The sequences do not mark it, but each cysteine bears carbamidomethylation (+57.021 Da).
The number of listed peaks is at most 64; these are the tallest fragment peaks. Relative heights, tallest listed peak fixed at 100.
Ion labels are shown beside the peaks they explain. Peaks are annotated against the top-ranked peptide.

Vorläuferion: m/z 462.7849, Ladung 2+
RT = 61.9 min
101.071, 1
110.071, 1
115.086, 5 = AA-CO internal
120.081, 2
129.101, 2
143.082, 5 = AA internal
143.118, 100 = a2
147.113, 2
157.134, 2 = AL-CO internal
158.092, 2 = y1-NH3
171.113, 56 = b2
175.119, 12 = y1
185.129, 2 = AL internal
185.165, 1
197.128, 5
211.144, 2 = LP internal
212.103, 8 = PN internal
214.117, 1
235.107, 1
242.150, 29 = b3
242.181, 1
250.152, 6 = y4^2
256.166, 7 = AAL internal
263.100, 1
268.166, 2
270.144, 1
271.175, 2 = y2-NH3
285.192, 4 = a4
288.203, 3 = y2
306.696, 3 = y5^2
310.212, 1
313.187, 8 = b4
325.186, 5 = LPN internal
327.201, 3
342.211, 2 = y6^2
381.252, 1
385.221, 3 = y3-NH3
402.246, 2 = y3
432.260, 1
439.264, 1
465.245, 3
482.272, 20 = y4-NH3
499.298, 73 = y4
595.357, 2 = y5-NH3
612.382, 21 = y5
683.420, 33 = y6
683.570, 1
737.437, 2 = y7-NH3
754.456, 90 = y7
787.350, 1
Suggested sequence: AVAALPNLR (firm)
Mods: none
Calculated mass: 923.5553 Da
Matched intensity: 94%
Bond coverage: 7 of 8
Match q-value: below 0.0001
Protein: Pyridoxal phosphate homeostasis protein (yggS, Q1LJ66)
Taxon: Cupriavidus metallidurans
Residues whose order the peaks leave open: A1-V2

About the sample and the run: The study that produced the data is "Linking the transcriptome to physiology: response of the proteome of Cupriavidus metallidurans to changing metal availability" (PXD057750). This one is from Cupriavidus metallidurans CH34. Recorded for this sample: medium: Tris-buffered mineral salt medium with sodium gluconate. Proteins were digested with trypsin. The peptide ions were fragmented by HCD; the mass spectrometer was Orbitrap Exploris 480.